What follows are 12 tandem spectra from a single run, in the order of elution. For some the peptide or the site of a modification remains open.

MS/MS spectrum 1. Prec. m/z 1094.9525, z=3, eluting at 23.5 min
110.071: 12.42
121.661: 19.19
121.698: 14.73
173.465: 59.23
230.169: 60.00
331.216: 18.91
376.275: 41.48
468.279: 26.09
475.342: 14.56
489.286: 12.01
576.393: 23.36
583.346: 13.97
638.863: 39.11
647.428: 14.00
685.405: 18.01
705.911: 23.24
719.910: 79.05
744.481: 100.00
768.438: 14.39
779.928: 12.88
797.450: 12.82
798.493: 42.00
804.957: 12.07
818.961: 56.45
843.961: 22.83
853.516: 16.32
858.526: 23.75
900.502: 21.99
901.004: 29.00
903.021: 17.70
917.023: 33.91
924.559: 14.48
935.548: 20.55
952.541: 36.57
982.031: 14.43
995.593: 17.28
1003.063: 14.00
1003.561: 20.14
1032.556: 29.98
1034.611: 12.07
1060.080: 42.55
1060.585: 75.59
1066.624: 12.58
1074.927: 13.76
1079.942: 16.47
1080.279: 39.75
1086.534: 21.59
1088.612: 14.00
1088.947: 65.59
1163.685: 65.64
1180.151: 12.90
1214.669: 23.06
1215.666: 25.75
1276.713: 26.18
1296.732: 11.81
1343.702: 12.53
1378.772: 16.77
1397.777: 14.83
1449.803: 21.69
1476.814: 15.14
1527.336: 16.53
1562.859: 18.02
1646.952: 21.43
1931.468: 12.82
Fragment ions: 230.169 is intact tag | 331.216 is b1 | 489.286 is b3 | 719.910 is b10 2+ | 768.438 is b11 2+ | 818.961 is b12 2+ | 853.516 is y9 | 917.023 is b14 2+ | 924.559 is y10 | 952.541 is b15 2+ | 995.593 is y11 | 1003.063 is b16 2+ | 1003.561 is b16 2+ iso1 | 1060.080 is b17 2+ | 1060.585 is b17 2+ iso1 | 1066.624 is y12 | 1088.612 is precursor-H2O 3+ | 1088.947 is precursor-NH3 3+ | 1163.685 is y13 | 1378.772 is y15 | 1449.803 is y16
Peptide: [TMT6plex]-TSATTTTTSK[TMT6plex]PTPVATNPAAAAAAAALPIR as its M+1 isotope
Match probability: 90%

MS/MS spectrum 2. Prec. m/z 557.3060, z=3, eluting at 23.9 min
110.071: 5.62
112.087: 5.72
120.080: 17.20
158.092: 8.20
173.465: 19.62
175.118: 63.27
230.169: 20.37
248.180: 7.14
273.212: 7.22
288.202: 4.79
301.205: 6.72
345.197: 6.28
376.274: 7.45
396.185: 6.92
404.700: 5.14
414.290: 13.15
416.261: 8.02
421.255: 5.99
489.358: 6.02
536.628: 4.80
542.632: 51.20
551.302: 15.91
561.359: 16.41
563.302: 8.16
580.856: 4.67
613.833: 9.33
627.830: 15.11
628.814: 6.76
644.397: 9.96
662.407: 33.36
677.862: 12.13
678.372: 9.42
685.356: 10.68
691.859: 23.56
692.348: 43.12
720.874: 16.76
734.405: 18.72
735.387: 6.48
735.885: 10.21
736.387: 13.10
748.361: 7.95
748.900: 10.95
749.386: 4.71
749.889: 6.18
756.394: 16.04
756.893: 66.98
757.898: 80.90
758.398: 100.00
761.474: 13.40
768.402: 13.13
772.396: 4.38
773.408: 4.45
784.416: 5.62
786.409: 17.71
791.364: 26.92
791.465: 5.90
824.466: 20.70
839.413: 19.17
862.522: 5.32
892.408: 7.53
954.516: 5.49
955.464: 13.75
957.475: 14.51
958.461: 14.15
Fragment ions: 112.087 is immonium R-NH3 | 120.080 is immonium F | 158.092 is y1-NH3 | 175.118 is y1 | 230.169 is intact tag | 273.212 is a1 | 288.202 is y2 | 301.205 is b1 | 396.185 is y7-NH3 2+ | 404.700 is y7 2+ | 414.290 is b2 | 416.261 is y3 | 551.302 is precursor-H2O 3+ | 561.359 is b3 | 628.814 is y11 2+ | 644.397 is b4-H2O | 662.407 is b4 | 685.356 is y12 2+ | 761.474 is b5 | 791.364 is y7-NH3 | 862.522 is b6 | 892.408 is y8-NH3
Peptide: [TMT6plex]-AIFTVTPGSEQIR plus a sodium ion in place of a proton (+21.982 Da), site not determined
Match probability: 90%

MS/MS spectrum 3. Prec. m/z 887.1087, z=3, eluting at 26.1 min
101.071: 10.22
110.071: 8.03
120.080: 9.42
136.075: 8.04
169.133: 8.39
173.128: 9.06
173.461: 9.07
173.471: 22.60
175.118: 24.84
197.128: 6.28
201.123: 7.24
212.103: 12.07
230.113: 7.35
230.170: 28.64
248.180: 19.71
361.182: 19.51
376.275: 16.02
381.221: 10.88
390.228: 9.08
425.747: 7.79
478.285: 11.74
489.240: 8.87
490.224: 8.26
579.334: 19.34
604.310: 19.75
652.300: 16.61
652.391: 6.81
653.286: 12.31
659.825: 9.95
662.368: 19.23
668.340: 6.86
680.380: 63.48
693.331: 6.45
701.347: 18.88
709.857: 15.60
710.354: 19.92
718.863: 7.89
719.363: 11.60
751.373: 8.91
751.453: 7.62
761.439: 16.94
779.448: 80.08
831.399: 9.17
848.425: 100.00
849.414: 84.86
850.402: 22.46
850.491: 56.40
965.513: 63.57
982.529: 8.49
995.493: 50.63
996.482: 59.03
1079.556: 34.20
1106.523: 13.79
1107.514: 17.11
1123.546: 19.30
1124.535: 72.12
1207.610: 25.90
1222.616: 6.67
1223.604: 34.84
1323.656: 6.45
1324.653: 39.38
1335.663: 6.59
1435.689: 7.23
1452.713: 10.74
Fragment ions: 101.071 is immonium Q | 120.080 is immonium F | 136.075 is immonium Y | 169.133 is int PV-CO | 173.128 is int TV-CO | 175.118 is y1 | 197.128 is int PV | 201.123 is int TV | 212.103 is int QT-H2O | 230.113 is int QT | 230.170 is intact tag | 361.182 is y3 | 478.285 is b2 | 489.240 is y4 | 579.334 is b3 | 652.300 is y5 | 662.368 is b4-H2O | 680.380 is b4 | 751.373 is y6 | 751.453 is a5 | 761.439 is b5-H2O | 779.448 is b5 | 831.399 is y7-NH3 | 848.425 is y7 | 850.491 is b6 | 965.513 is b7 | 995.493 is y8 | 1079.556 is b8 | 1106.523 is y9-H2O | 1107.514 is y9-NH3 | 1124.535 is y9 | 1207.610 is b9 | 1223.604 is y10 | 1324.653 is y11 | 1335.663 is b10 | 1435.689 is y12-NH3 | 1452.713 is y12
Peptide: [TMT6plex]-TFTTVADNQQTVQ[Deamidated]FPVYQGER
Match probability: 90%
Could also be: [TMT6plex]-TFTTVADNQQTVQFPVYQ[Deamidated]GER (confidence 5%)

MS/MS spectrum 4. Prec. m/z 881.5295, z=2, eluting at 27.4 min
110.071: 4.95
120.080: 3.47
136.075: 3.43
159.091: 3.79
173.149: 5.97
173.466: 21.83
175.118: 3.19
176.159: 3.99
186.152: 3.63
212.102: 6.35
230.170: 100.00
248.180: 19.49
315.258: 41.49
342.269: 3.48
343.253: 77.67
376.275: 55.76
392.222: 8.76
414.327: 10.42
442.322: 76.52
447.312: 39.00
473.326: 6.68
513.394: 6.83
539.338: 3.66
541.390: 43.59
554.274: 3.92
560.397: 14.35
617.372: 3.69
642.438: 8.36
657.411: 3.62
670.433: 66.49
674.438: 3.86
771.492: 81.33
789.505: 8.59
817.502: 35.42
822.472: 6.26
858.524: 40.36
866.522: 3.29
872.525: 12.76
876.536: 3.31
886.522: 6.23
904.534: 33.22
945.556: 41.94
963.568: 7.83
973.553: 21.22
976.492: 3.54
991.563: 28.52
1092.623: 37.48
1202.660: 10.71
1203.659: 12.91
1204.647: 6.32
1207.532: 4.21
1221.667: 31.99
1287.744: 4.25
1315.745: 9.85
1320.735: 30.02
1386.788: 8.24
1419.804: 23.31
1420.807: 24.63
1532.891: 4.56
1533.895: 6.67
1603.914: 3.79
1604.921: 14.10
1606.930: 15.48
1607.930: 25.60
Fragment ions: 120.080 is immonium F | 212.102 is int PN | 230.170 is intact tag | 315.258 is a1 | 343.253 is b1 | 376.275 is y1 | 414.327 is a2 | 442.322 is b2 | 447.312 is y2 | 513.394 is a3 | 541.390 is b3 | 560.397 is y3 | 642.438 is a4 | 657.411 is y4-NH3 | 670.433 is b4 | 674.438 is y4 | 771.492 is y5 | 789.505 is a5 | 817.502 is b5 | 858.524 is y6 | 872.525 is precursor-H2O 2+ | 876.536 is a6 | 886.522 is b6-H2O | 904.534 is b6 | 945.556 is y7 | 963.568 is a7 | 973.553 is b7-H2O | 991.563 is b7 | 1092.623 is y8 | 1202.660 is b9 | 1203.659 is y9-H2O | 1204.647 is y9-NH3 | 1221.667 is y9 | 1287.744 is a10 | 1315.745 is b10 | 1320.735 is y10 | 1386.788 is b11 | 1419.804 is y11 | 1420.807 is y11 iso1
Peptide: [TMT6plex]-IVVEFSSPNIAK[TMT6plex]
Match probability: 99%

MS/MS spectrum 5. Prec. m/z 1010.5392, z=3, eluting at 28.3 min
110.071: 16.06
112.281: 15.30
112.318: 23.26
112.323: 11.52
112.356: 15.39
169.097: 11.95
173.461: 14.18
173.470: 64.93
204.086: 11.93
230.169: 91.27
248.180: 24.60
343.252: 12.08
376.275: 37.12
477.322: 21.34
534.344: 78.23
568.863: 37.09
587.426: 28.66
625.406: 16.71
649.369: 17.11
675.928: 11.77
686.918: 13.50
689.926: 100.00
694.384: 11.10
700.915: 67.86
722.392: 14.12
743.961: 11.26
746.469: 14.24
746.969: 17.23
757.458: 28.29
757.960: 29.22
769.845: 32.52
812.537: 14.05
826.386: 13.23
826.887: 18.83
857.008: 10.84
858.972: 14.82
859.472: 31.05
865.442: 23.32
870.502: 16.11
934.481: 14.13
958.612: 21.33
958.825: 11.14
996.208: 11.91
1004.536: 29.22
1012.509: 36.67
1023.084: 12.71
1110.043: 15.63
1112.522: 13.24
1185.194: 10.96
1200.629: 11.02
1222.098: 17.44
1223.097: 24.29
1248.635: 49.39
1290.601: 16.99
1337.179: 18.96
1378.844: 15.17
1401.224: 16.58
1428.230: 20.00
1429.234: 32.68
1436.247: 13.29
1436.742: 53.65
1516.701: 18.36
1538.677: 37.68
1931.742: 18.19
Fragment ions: 169.097 is int PA | 230.169 is intact tag | 376.275 is y1 | 477.322 is y2 | 534.344 is y3 | 568.863 is b7 2+ | 587.426 is b1 | 625.406 is b8 2+ | 649.369 is y4 | 689.926 is b9 2+ | 746.469 is b10 2+ | 746.969 is b10 2+ iso1 | 769.845 is y11 2+ | 812.537 is b4 | 826.386 is y12 2+ | 826.887 is y12 2+ iso1 | 865.442 is y6 | 870.502 is b12 2+ | 1004.536 is precursor-H2O 3+ | 1012.509 is y7 | 1222.098 is y20 2+ | 1248.635 is b18 2+ | 1290.601 is y9 | 1378.844 is b9 | 1538.677 is y11
Peptide: [TMT6plex]-K[TMT6plex]GPAPLNLEIPEYDFSEDGTK[TMT6plex] plus a sodium ion in place of a proton (+21.982 Da), site not determined
Match probability: 90%

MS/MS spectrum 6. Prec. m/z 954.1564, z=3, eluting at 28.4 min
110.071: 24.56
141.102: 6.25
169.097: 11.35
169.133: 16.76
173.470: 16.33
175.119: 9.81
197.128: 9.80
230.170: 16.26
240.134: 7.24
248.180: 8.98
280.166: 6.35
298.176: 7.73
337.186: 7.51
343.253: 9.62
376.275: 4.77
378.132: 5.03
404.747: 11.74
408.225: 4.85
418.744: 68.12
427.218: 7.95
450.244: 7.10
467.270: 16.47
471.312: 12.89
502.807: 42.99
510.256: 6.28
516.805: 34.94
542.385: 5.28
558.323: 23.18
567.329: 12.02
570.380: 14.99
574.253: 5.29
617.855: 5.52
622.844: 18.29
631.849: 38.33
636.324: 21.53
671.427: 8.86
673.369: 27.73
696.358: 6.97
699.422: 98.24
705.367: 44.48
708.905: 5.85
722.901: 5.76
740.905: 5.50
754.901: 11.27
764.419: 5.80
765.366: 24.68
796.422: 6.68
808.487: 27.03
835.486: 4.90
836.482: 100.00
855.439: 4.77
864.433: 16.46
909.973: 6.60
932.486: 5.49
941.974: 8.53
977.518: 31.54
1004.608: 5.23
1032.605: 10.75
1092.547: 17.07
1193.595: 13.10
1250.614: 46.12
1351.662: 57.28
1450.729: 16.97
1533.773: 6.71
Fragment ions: 110.071 is immonium H | 169.133 is int PV-CO | 175.119 is y1 | 197.128 is int PV | 230.170 is intact tag | 280.166 is int PVT-H2O | 298.176 is int PVT | 343.253 is b1 | 378.132 is int TEM[Oxidation] | 418.744 is b5 2+ | 427.218 is int PVTE | 450.244 is y3 | 467.270 is b6 2+ | 471.312 is b2 | 516.805 is b7 2+ | 542.385 is a3 | 558.323 is b8-H2O 2+ | 567.329 is b8 2+ | 570.380 is b3 | 574.253 is int PVTEM[Oxidation] | 622.844 is b9-H2O 2+ | 631.849 is b9 2+ | 636.324 is y4 | 671.427 is a4 | 696.358 is b10-H2O 2+ | 699.422 is b4 | 705.367 is b10 2+ | 754.901 is b11 2+ | 765.366 is y5 | 796.422 is b12-H2O 2+ | 808.487 is a5 | 836.482 is b5 | 864.433 is y6 | 932.486 is precursor-CH4SO 3+ | 941.974 is b15 2+ | 977.518 is y7 | 1004.608 is a7 | 1032.605 is b7 | 1092.547 is y8 | 1193.595 is y9 | 1250.614 is y10 | 1351.662 is y11 | 1450.729 is y12 | 1533.773 is y13-CH4SO
Peptide: [TMT6plex]-LQVEHPVTEM[Oxidation]VTGTDLVEWQFR as its M+1 isotope
Match probability: 99%

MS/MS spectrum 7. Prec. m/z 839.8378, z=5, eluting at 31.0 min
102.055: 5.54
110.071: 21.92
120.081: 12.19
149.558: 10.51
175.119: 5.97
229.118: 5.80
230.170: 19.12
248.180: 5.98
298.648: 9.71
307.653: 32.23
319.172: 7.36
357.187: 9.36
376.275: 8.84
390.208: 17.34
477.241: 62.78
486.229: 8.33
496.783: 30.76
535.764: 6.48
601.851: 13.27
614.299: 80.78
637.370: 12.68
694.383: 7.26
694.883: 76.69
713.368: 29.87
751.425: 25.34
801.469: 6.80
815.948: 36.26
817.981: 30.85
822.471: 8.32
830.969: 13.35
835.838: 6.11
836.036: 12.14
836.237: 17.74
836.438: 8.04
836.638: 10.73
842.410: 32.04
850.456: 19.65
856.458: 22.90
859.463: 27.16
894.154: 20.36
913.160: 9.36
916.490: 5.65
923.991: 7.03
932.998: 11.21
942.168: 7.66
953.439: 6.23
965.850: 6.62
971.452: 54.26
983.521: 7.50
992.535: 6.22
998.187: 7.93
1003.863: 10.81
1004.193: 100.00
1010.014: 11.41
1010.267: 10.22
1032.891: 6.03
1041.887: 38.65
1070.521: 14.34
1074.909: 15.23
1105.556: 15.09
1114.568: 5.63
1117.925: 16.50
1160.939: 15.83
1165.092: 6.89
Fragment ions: 102.055 is immonium E | 110.071 is immonium H | 120.081 is immonium F | 175.119 is y1 | 229.118 is int DI | 230.170 is intact tag | 298.648 is y6-H2O 2+ | 307.653 is y6 2+ | 319.172 is y3 | 357.187 is y7 2+ | 390.208 is y4 | 477.241 is y5 | 486.229 is y9 2+ | 496.783 is b5 2+ | 535.764 is y10 2+ | 601.851 is b7 2+ | 614.299 is y6 | 637.370 is b8 2+ | 694.883 is b9 2+ | 713.368 is y7 | 751.425 is b10 2+ | 815.948 is b11 2+ | 835.838 is precursor-H2O 5+ | 836.036 is precursor-NH3 5+ | 836.237 is precursor-NH3 5+ iso1 | 836.438 is precursor-NH3 5+ iso2 | 836.638 is precursor-NH3 5+ iso3 | 842.410 is y8 | 850.456 is b12-H2O 2+ | 856.458 is b17 3+ | 859.463 is b12 2+ | 894.154 is b18 3+ | 913.160 is b19 3+ | 923.991 is b13-H2O 2+ | 932.998 is b13 2+ | 942.168 is b20 3+ | 953.439 is y9-H2O | 965.850 is b21 3+ | 971.452 is y9 | 983.521 is b14 2+ | 992.535 is y17 2+ | 1004.193 is b22 3+ | 1041.887 is b23 3+ | 1070.521 is y10 | 1074.909 is b24 3+ | 1105.556 is b16 2+ | 1114.568 is y19 2+ | 1117.925 is b25 3+ | 1160.939 is b26 3+ | 1165.092 is y20 2+
Peptide: [TMT6plex]-STGC[Carbamidomethyl]K[TMT6plex]PIADIESFTEDK[TMT6plex]LGSADLVEEVHSAGSR as its M+2 isotope
Match probability: 99%

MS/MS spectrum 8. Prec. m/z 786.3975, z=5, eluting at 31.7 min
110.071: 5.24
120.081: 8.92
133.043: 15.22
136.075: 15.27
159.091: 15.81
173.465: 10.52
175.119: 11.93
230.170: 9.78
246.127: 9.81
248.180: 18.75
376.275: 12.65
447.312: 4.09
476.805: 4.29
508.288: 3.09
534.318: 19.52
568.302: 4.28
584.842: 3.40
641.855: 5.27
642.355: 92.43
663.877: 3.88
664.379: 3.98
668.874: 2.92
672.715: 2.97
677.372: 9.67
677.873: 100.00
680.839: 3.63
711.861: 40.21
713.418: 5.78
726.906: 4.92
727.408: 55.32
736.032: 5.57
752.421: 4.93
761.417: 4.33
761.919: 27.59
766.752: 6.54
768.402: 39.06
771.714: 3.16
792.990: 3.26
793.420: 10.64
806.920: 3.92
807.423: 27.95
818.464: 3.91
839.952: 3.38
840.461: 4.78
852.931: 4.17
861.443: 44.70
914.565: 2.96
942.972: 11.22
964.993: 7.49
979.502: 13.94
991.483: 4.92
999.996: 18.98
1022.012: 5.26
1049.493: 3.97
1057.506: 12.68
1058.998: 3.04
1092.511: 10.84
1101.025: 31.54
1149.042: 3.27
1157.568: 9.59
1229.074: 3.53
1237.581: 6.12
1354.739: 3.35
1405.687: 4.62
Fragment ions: 120.081 is immonium F | 133.043 is immonium C(cam) | 136.075 is immonium Y | 159.091 is immonium W | 175.119 is y1 | 230.170 is intact tag | 476.805 is b4 2+ | 508.288 is y4 | 534.318 is b5 2+ | 568.302 is y9 2+ | 584.842 is b6 2+ | 642.355 is b7 2+ | 668.874 is b8-H2O 2+ | 677.873 is b8 2+ | 711.861 is y12 2+ | 727.408 is b9 2+ | 768.402 is y13 2+ | 807.423 is b10 2+ | 852.931 is y14-NH3 2+ | 861.443 is y14 2+ | 942.972 is y15 2+ | 964.993 is b13 2+ | 979.502 is y8 | 991.483 is y16-NH3 2+ | 999.996 is y16 2+ | 1022.012 is b14 2+ | 1057.506 is y17 2+ | 1092.511 is y18-NH3 2+ | 1101.025 is y18 2+ | 1157.568 is y19 2+ | 1229.074 is y20-NH3 2+ | 1237.581 is y20 2+ | 1354.739 is b8 | 1405.687 is y12-NH3
Peptide: [TMT6plex]-K[TMT6plex]FFADTDAVC[Carbamidomethyl]ISDNYWLGTERPC[Carbamidomethyl]LTYGLR as its M+1 isotope
Match probability: 99%

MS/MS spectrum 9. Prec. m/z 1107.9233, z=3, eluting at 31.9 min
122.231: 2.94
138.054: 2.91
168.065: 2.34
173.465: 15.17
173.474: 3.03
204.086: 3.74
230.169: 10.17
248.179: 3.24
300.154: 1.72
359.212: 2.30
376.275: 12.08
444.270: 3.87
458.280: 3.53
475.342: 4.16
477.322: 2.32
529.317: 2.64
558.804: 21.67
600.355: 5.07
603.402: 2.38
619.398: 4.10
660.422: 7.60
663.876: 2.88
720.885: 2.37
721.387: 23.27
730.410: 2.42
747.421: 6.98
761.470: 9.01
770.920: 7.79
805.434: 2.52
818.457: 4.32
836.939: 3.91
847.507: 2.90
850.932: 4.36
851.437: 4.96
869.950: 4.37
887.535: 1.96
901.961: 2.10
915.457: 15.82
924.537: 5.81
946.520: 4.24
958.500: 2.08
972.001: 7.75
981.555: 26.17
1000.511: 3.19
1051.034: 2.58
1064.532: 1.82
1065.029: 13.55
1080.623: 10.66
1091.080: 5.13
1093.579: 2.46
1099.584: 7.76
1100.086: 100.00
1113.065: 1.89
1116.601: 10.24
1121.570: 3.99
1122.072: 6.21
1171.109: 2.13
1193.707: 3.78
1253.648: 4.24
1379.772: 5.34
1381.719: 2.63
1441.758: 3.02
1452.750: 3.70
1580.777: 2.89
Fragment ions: 230.169 is intact tag | 300.154 is int EIG | 376.275 is y1 | 444.270 is b4 2+ | 475.342 is y2 | 558.804 is b6 2+ | 603.402 is y3 | 660.422 is y4 | 663.876 is b8 2+ | 721.387 is b9 2+ | 761.470 is y5 | 770.920 is b10 2+ | 850.932 is b11 2+ | 851.437 is b11 2+ iso1 | 887.535 is b4 | 915.457 is b12 2+ | 924.537 is y6 | 972.001 is b13 2+ | 981.555 is y7 | 1000.511 is b14 2+ | 1065.029 is b15 2+ | 1080.623 is y8 | 1099.584 is b6-NH3 | 1113.065 is b16-NH3 2+ | 1116.601 is b6 | 1121.570 is b16 2+ | 1122.072 is b16 2+ iso1 | 1171.109 is b17 2+ | 1193.707 is y9 | 1379.772 is y11 | 1441.758 is b9
Peptide: [TMT6plex]-AK[TMT6plex]GD[Carbamidomethyl]NDPLDVC[Carbamidomethyl]EIGELVGYTGQVK[TMT6plex]
Match probability: 70%

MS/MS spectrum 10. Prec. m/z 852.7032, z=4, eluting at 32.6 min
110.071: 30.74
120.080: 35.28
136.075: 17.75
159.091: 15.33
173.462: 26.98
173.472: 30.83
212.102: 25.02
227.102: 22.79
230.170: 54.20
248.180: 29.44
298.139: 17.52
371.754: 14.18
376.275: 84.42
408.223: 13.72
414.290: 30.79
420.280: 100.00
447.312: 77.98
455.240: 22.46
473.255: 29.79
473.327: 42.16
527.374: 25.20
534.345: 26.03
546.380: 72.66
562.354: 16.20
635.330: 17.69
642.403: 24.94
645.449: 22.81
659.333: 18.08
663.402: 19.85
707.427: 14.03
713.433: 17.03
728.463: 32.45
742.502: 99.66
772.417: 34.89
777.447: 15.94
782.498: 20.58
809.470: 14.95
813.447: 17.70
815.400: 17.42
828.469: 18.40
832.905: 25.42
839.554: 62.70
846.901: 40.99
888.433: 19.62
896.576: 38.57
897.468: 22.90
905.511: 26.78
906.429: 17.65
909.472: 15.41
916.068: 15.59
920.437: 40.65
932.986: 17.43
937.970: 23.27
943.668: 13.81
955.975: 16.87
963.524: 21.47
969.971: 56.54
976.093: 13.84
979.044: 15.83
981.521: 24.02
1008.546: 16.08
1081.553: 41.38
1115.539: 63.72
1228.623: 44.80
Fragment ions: 110.071 is immonium H | 120.080 is immonium F | 159.091 is immonium W | 212.102 is int PN | 230.170 is intact tag | 371.754 is y5 2+ | 376.275 is y1 | 420.280 is y6 2+ | 447.312 is y2 | 455.240 is b6 2+ | 473.255 is b3 | 546.380 is y3 | 645.449 is y4 | 659.333 is b4 | 742.502 is y5 | 772.417 is b5 | 839.554 is y6 | 846.901 is b13 2+ | 896.576 is y7 | 909.472 is b6 | 920.437 is b14 2+ | 969.971 is b15 2+ | 1008.546 is b7
Peptide: [TMT6plex]-GADWLHVDIM[Oxidation]DGHFVPNLTFGPPVVAK[TMT6plex] as its M+1 isotope
Match probability: 85%
Could also be: [TMT6plex]-GADWLHVDIM[Oxidation]DGHFVPN[Deamidated]LTFGPPVVAK[TMT6plex] (confidence 10%)

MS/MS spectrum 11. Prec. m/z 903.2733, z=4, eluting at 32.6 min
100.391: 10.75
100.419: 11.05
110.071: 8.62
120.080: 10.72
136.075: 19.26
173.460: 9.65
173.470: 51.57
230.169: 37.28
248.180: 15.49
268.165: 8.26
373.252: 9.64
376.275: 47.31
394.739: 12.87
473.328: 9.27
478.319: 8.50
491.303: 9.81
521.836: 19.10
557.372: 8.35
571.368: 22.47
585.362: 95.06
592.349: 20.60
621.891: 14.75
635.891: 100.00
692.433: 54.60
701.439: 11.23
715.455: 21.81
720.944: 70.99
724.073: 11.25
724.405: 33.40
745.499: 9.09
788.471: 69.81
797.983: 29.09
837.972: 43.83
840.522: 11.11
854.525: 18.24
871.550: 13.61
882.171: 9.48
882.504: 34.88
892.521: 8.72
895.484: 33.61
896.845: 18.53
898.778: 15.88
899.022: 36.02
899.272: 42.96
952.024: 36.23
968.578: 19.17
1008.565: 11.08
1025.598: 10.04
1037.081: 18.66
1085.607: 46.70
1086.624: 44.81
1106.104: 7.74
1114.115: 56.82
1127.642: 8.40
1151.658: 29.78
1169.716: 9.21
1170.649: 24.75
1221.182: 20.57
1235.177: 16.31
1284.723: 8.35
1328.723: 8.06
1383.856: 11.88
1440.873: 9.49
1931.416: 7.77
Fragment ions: 136.075 is immonium Y | 230.169 is intact tag | 268.165 is int LGP | 373.252 is b3 2+ | 376.275 is y1 | 478.319 is b5 2+ | 491.303 is y6-H2O 2+ | 521.836 is b6 2+ | 571.368 is b7 2+ | 585.362 is y8 2+ | 635.891 is b8 2+ | 692.433 is b9 2+ | 715.455 is y4 | 720.944 is b10 2+ | 724.073 is y17 3+ | 724.405 is y10 2+ | 745.499 is b3 | 797.983 is b12 2+ | 837.972 is y12 2+ | 854.525 is b13 2+ | 871.550 is y5 | 895.484 is y13 2+ | 898.778 is precursor-H2O 4+ | 899.022 is precursor-NH3 4+ | 899.272 is precursor-NH3 4+ iso1 | 952.024 is y14 2+ | 968.578 is b15 2+ | 1008.565 is y15 2+ | 1025.598 is b16 2+ | 1037.081 is y16 2+ | 1085.607 is y17 2+ | 1114.115 is y18 2+ | 1169.716 is y8 | 1170.649 is y19 2+ | 1221.182 is b19 2+ | 1235.177 is y20 2+ | 1383.856 is b9 | 1440.873 is b10
Peptide: [TMT6plex]-TGK[TMT6plex]PLSVELGPGLLN[Deamidated]NIYDGIQRPLEK[TMT6plex]
Match probability: 99%

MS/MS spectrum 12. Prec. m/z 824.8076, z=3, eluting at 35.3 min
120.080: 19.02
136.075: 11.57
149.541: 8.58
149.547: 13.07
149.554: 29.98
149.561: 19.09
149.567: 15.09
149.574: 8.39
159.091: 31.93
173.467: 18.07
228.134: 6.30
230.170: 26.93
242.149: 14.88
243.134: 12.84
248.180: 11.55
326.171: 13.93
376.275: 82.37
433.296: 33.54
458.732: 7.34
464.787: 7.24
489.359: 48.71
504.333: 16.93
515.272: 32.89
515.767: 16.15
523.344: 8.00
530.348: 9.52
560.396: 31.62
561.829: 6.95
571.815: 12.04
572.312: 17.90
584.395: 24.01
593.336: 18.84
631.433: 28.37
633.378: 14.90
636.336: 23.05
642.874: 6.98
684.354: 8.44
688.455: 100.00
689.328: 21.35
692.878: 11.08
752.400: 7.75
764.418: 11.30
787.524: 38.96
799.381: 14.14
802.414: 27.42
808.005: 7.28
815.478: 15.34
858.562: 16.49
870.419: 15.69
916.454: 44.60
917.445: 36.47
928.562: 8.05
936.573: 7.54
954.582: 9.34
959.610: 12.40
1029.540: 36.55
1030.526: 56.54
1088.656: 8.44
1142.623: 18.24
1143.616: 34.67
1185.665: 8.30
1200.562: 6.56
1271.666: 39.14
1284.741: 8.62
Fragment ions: 228.134 is int IN | 230.170 is intact tag | 243.134 is int LQ[Deamidated] | 376.275 is y1 | 489.359 is y2 | 560.396 is y3 | 631.433 is y4 | 688.455 is y5 | 689.328 is b5 | 787.524 is y6 | 802.414 is b6 | 858.562 is y7 | 916.454 is b7 | 959.610 is y8 | 1029.540 is b8 | 1088.656 is y9 | 1142.623 is b9 | 1271.666 is b10
Peptide: [TMT6plex]-AGESDINILQ[Deamidated]LETAVGAAIK[TMT6plex]
Match probability: 80%
Could also be: [TMT6plex]-AGESDINILQLETAVGAAIK[TMT6plex] as its M+1 isotope (confidence 10%)

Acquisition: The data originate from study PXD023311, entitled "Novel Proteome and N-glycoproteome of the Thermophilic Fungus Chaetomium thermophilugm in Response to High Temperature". The sample was sourced from Thermochaetoides thermophila. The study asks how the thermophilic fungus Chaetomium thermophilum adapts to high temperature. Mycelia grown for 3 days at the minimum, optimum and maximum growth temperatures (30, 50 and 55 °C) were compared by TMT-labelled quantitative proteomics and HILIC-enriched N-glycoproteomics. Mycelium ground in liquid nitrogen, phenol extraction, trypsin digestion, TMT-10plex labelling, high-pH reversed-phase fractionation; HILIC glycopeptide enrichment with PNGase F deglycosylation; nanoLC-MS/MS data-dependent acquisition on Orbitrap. Conditions of this sample: strain: CGMCC 3.17990; material: mycelium; medium: CCM medium; time: 3 days growth; temperature: 30, 50 and 55 °C mixed in one TMT set; fraction: 16. Protein digestion was performed with trypsin. Data were collected with HCD fragmentation on Q Exactive Plus.